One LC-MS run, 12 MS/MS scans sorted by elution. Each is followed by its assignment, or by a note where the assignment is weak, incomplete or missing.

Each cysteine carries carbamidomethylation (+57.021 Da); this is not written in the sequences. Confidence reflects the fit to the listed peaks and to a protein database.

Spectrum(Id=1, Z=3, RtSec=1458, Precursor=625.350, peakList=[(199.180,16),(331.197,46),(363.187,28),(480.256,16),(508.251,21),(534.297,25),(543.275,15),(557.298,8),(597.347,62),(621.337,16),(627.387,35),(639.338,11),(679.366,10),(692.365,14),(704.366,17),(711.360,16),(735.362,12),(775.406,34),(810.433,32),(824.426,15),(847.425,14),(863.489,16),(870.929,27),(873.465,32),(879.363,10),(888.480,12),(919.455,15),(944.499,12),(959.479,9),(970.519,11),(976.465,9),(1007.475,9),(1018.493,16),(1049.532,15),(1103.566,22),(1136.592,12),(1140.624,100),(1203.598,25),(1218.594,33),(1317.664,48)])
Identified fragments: 199.180 -> a2, 331.197 -> y3, 543.275 -> PSSTAV internal, 639.338 -> y13^2+, 824.426 -> y17^2+, 873.465 -> y9, 944.499 -> y10, 1140.624 -> y12
Match: ILDALAHPVAPSSTAVPSK
Conf.: 0.90
Not ruled out: none found
PTMs: none; Monoisotopic mass: 1873.0309 Da; Share of listed intensity explained: 28%; From protein: Dihydroorotase, mitochondrial (PPAR00522_LOCUS17439, A0A7S0VIZ1); Observed mass: 1873.028 Da

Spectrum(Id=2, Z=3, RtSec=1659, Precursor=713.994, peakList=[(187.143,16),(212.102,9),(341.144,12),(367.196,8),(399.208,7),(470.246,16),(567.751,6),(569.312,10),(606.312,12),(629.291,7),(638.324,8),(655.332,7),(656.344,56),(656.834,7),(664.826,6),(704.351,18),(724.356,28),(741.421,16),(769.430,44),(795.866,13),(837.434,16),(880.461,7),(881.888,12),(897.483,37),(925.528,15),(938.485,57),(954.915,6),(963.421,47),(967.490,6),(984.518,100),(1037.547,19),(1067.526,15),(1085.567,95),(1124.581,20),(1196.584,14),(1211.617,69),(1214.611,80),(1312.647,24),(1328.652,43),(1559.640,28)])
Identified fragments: 187.143 -> a2, 367.196 -> y3, 629.291 -> y5, 795.866 -> y13^2+, 881.888 -> y15^2+, 954.915 -> y16-NH3^2+, 963.421 -> y16^2+
Match: TIYGDHDRFAATYFDGYK
Conf.: 0.90
Not ruled out: none found
PTMs: none; Monoisotopic mass: 2138.9698 Da; Share of listed intensity explained: 11%; From protein: Acetyl-coenzyme A synthetase (PPAR00522_LOCUS11893, A0A6U0VSC6); Observed mass: 2138.960 Da

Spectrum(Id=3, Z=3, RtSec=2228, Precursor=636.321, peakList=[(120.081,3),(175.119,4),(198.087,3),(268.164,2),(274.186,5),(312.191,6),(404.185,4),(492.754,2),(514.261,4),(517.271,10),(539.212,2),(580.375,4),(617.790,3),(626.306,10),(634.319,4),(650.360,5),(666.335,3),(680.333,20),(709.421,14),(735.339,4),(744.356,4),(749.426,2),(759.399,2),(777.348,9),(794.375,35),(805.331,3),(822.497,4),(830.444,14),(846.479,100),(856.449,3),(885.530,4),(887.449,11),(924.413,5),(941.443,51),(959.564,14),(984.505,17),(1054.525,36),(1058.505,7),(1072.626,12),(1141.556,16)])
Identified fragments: 175.119 -> y1, 274.186 -> y2, 492.754 -> y9^2+, 539.212 -> b4-H2O, 735.339 -> b6-H2O, 759.399 -> y6, 830.444 -> y7, 887.449 -> y8, 984.505 -> y9
Match: YEYTVPAVPGAQEIDVR
Conf.: 0.90
Not ruled out: none found
PTMs: none; Monoisotopic mass: 1905.9472 Da; Share of listed intensity explained: 13%; From protein: Enoyl reductase (ER) domain-containing protein (PPAR00522_LOCUS15430, A0A7S0VAU5); Observed mass: 1905.941 Da

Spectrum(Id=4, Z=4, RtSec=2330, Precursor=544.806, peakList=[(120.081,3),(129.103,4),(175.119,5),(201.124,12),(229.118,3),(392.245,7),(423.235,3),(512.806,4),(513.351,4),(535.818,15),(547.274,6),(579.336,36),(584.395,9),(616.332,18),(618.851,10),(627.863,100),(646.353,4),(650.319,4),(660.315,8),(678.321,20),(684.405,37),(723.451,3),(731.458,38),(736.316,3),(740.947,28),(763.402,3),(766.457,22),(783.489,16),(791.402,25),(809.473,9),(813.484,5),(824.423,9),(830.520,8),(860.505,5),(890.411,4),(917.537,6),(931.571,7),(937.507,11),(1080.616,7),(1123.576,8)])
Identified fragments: 175.119 -> y1, 201.124 -> SL internal, 392.245 -> y6^2+, 423.235 -> LATH internal, 535.818 -> y9^2+, 579.336 -> y10^2+, 618.851 -> y11-H2O^2+, 627.863 -> y11^2+, 678.321 -> b7-H2O, 684.405 -> y12^2+, 740.947 -> y13^2+, 766.457 -> y6-NH3, 783.489 -> y6, 791.402 -> b8-H2O, 809.473 -> y14^2+
Match: ESGLATHLLPSSSLPELIRR
Conf.: 0.90
Not ruled out: none found
PTMs: none; Monoisotopic mass: 2175.2012 Da; Share of listed intensity explained: 65%; From protein: 3-hydroxyisobutyryl-CoA hydrolase (PPAR00522_LOCUS14719, A0A7S0YNW8); Observed mass: 2175.195 Da

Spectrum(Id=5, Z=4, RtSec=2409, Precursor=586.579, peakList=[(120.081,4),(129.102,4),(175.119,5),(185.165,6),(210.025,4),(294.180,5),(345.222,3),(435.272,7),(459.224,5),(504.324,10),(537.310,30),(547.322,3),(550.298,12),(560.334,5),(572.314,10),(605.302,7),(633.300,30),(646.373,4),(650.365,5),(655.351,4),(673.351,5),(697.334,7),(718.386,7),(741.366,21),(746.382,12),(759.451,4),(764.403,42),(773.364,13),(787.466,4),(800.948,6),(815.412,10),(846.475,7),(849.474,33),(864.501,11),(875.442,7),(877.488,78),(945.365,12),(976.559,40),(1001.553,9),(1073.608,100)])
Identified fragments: 120.081 -> imm F, 129.102 -> y1-H2O, 185.165 -> a2, 547.322 -> y5, 800.948 -> y16^2+, 849.474 -> y17^2+, 864.501 -> y8, 1001.553 -> y9
Match: VLASM[+15.9949]KPGATLGLSHGFLLGVMK
Conf.: 0.60
Not ruled out: none found
Observed mass: 2342.287 Da

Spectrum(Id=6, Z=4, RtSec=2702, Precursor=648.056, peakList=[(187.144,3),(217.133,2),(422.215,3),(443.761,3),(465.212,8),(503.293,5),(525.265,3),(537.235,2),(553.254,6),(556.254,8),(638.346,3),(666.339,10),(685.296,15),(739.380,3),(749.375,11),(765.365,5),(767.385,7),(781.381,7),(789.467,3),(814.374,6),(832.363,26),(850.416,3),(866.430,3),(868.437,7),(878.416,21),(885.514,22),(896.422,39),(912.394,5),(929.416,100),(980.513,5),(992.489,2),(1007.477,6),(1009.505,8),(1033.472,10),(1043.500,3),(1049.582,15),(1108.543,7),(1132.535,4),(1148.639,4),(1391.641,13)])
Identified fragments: 503.293 -> y5, 781.381 -> y7, 814.374 -> y14^2+, 896.422 -> y8, 1007.477 -> y18^2+, 1033.472 -> y9, 1132.535 -> y10, 1391.641 -> y12
Match: ALDFESGIEHVMQVHDYDGASLR
Conf.: 0.90
Not ruled out: none found
PTMs: none; Monoisotopic mass: 2588.1966 Da; Share of listed intensity explained: 21%; From protein: CRAL-TRIO domain-containing protein (PPAR00522_LOCUS21386, A0A7S0VKZ0); Observed mass: 2588.195 Da

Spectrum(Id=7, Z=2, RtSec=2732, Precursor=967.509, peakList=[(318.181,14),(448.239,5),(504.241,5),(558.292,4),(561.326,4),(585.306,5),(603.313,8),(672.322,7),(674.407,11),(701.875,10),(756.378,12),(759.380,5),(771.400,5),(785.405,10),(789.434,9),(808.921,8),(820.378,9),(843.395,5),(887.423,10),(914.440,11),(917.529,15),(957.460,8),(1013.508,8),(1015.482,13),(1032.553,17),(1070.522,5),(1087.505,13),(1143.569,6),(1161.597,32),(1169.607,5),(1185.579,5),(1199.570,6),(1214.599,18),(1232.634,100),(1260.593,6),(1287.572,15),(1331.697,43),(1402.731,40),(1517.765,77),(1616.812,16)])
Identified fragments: 318.181 -> b3, 448.239 -> y4, 561.326 -> y5, 585.306 -> b6-H2O, 603.313 -> b6, 674.407 -> y6, 701.875 -> y13^2+, 759.380 -> y14^2+, 789.434 -> y7, 808.921 -> y15^2+, 917.529 -> y8, 1032.553 -> y9, 1161.597 -> y10, 1232.634 -> y11, 1331.697 -> y12, 1402.731 -> y13, 1517.765 -> y14
Match: FGLVDAVAEDKDLLETAK
Conf.: 0.99
Not ruled out: none found
PTMs: none; Monoisotopic mass: 1933.0044 Da; Share of listed intensity explained: 66%; From protein: 3-hydroxyacyl-CoA dehydrogenase (PPAR00522_LOCUS4198, A0A7S0UTE4); Observed mass: 1933.003 Da

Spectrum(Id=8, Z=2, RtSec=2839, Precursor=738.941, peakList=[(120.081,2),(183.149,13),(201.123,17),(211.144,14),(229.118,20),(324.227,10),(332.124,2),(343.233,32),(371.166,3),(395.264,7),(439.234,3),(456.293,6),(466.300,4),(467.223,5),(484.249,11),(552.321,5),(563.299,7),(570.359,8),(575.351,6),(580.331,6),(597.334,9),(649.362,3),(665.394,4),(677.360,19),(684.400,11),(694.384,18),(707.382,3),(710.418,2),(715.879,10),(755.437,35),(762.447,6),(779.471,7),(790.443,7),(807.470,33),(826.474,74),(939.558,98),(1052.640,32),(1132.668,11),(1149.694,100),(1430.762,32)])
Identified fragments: 183.149 -> PL-CO internal, 201.123 -> a2, 211.144 -> PL internal, 229.118 -> b2, 324.227 -> PLL internal, 343.233 -> y3, 371.166 -> AANN internal, 395.264 -> PLLA internal, 466.300 -> PLLAA internal, 570.359 -> y5, 575.351 -> y11^2+, 684.400 -> y6, 755.437 -> y7, 826.474 -> y8, 939.558 -> y9, 1052.640 -> y10, 1132.668 -> y11-NH3, 1149.694 -> y11
Match: DLVPLLAANNIPVK
Conf.: 0.99
Not ruled out: none found
PTMs: none; Monoisotopic mass: 1475.8712 Da; Share of listed intensity explained: 71%; From protein: UspA domain-containing protein (PPAR00522_LOCUS14004, A0A7S0VC41); Observed mass: 1475.867 Da

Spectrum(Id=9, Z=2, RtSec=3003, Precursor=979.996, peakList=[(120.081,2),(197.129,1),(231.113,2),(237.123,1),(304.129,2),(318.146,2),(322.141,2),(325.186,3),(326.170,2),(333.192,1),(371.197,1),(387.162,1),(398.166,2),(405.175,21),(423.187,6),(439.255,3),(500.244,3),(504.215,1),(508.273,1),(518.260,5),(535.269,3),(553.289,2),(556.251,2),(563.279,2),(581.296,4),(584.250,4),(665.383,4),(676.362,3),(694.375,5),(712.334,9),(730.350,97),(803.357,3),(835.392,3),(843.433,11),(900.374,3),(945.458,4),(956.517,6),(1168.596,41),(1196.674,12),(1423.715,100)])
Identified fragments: 120.081 -> imm F, 304.129 -> b3-H2O, 322.141 -> b3, 325.186 -> IPN internal, 326.170 -> PDL internal, 333.192 -> y2, 398.166 -> PNGE internal, 405.175 -> b4-H2O, 423.187 -> b4, 439.255 -> PDLI internal, 518.260 -> b5-H2O, 712.334 -> y6-H2O, 730.350 -> y6, 843.433 -> y7, 956.517 -> y8, 1168.596 -> y10, 1423.715 -> y13
Match: SSFTIPSAPDLIPNGEWK
Conf.: 0.90
Not ruled out: none found
PTMs: none; Monoisotopic mass: 1957.9785 Da; Share of listed intensity explained: 82%; From protein: Arginine biosynthesis protein (A6XGV4); Observed mass: 1957.977 Da

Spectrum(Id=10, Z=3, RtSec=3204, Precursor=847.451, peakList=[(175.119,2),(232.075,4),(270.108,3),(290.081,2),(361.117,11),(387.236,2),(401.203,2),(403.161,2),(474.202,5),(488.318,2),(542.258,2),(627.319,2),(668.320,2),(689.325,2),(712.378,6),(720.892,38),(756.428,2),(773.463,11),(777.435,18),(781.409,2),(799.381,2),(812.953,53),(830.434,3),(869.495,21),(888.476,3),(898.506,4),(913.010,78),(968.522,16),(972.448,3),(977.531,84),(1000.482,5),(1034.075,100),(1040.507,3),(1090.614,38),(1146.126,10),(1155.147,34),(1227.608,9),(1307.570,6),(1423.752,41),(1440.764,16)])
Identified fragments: 175.119 -> y1, 232.075 -> b2, 290.081 -> CE internal, 361.117 -> b3, 387.236 -> y6^2+, 401.203 -> ESIA internal, 403.161 -> CEI internal, 474.202 -> b4, 488.318 -> y4, 668.320 -> PVNLED internal, 712.378 -> y12-NH3^2+, 720.892 -> y12^2+, 756.428 -> y6-NH3, 773.463 -> y6, 777.435 -> y13^2+, 812.953 -> y14^2+, 869.495 -> y15^2+, 913.010 -> y16^2+, 968.522 -> y17-H2O^2+, 977.531 -> y17^2+, 1034.075 -> y18^2+, 1090.614 -> y19^2+, 1146.126 -> y20-H2O^2+, 1155.147 -> y20^2+, 1423.752 -> y12-NH3
Match: ACEILESIAIPVNLEDRESLLR
Conf.: 0.99
Not ruled out: none found
PTMs: only the fixed ones; Monoisotopic mass: 2539.3316 Da; Share of listed intensity explained: 90%; From protein: T-complex protein 1 subunit delta (PPAR00522_LOCUS16894, A0A7S0VJK2); Observed mass: 2539.331 Da

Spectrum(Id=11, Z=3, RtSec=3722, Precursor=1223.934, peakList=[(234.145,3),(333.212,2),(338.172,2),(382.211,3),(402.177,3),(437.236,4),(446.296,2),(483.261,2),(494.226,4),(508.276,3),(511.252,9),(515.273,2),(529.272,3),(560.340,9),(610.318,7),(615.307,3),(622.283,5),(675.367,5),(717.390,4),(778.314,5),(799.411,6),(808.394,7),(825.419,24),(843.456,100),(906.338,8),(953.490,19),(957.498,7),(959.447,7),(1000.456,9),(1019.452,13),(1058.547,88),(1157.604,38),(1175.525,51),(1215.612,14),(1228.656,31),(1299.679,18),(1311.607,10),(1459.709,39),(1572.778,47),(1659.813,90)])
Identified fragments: 234.145 -> y2, 333.212 -> y3, 402.177 -> CAAV internal, 446.296 -> y4, 511.252 -> PADNL internal, 560.340 -> y5, 610.318 -> PADNLV internal, 675.367 -> y6, 778.314 -> b7, 843.456 -> y8, 953.490 -> y9-H2O, 1019.452 -> b9, 1058.547 -> y10, 1157.604 -> y11, 1175.525 -> b11, 1228.656 -> y12, 1299.679 -> y13, 1459.709 -> y14, 1572.778 -> y15
Match: SECSKGEQLGVSFGAGYIAGVLCAAVSQPADNLVSK
Conf.: 0.90
Not ruled out: none found
PTMs: only the fixed ones; Monoisotopic mass: 3668.7814 Da; Share of listed intensity explained: 69%; From protein: Mitochondrial phosphate carrier protein (PPAR00522_LOCUS16904, A0A7S0V9K2); Observed mass: 3668.780 Da

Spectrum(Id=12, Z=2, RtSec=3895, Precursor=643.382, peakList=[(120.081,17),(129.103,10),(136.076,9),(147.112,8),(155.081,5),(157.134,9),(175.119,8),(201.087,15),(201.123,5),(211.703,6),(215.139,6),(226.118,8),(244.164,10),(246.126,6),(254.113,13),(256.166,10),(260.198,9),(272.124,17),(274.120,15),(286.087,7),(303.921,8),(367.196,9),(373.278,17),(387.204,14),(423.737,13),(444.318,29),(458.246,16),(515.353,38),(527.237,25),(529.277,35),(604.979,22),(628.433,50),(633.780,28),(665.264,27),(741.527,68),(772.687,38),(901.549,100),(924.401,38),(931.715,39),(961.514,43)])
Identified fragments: 129.103 -> y1-H2O, 147.112 -> y1, 201.087 -> b2, 246.126 -> LC-CO internal, 254.113 -> b3-H2O, 256.166 -> AAL internal, 260.198 -> y2, 272.124 -> b3, 274.120 -> LC internal, 367.196 -> b4-H2O, 373.278 -> y3, 387.204 -> LCL internal, 444.318 -> y4, 458.246 -> ALCL internal, 515.353 -> y5, 527.237 -> b5-H2O, 628.433 -> y6, 741.527 -> y7, 901.549 -> y8
Match: EAALCLLAALLK
Conf.: 0.99
Not ruled out: none found
PTMs: only the fixed ones; Monoisotopic mass: 1284.7475 Da; Share of listed intensity explained: 55%; From protein: Nucleotide exchange factor Fes1 domain-containing protein (PPAR00522_LOCUS22437, A0A7S0VY40); Observed mass: 1284.749 Da

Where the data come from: The sample originates from Polytomella sp. SAG 198.80. Sample conditions: strain: SAG 198.80; material: cells; medium: HBP medium with butyrate (1 gC/L); time: exponential growth phase. The digest was prepared with trypsin. Instrument used: Q Exactive HF.